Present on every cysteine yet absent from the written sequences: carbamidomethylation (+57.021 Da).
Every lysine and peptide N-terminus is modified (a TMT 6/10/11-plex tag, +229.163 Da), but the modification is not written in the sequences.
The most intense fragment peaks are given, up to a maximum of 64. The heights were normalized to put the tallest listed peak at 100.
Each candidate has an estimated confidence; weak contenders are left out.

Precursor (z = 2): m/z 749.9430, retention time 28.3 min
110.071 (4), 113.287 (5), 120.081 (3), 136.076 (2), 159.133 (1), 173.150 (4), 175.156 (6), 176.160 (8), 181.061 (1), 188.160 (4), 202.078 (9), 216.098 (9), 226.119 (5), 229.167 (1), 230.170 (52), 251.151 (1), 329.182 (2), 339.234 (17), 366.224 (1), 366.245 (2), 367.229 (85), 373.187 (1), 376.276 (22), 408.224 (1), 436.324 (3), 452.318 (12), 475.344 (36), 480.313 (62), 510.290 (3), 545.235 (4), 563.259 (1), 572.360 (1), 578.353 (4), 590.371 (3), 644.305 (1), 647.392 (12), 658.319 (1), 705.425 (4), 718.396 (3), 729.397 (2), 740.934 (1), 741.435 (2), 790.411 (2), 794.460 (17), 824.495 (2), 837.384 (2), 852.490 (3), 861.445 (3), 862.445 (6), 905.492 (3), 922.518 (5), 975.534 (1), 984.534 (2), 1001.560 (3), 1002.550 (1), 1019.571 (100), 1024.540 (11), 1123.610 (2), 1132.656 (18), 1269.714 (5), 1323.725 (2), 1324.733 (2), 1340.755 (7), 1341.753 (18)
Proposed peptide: HLPQFGDVK (secure, 99%)
Theoretical neutral mass: 1497.8709 Da
Precursor mass error: +0.3 ppm
Intensity explained: 80%
Cleavages seen: 8 of 8
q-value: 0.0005
Observed mass: 1497.871 Da
Residues the ladder does not order: none
Peak assignments: {"immonium H": 110.071, "immonium F": 120.081, "int. PQ": 226.119, "tag ion": 230.170, "a1": 339.234, "b1": 367.229, "int. PQF": 373.187, "y1": 376.276, "a2": 452.318, "y2": 475.344, "b2": 480.313, "y7^2": 510.290, "int. PQFGD": 545.235, "y3-H2O": 572.360, "y3": 590.371, "int. PQFGDV": 644.305, "y4": 647.392, "b4": 705.425, "parent-H2O^2": 740.934, "parent-NH3^2": 741.435, "y5": 794.460, "a5": 824.495, "b5": 852.490, "y6-NH3": 905.492, "y6": 922.518, "y7-H2O": 1001.560, "y7-NH3": 1002.550, "y7": 1019.571, "b7": 1024.540, "b8": 1123.610, "y8": 1132.656}

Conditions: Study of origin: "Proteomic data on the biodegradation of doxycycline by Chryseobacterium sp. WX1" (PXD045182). Material from Chryseobacterium sp. P567 was analysed. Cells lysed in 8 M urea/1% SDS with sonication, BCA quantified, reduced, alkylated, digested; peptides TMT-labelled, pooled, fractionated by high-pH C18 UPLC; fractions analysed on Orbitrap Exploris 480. Experimental condition: strain: WX1; material: cells; time: 24 h; medium: doxycycline degradation medium. Proteins were cut into peptides with trypsin. Instrument: Orbitrap Exploris 480; fragmentation: HCD.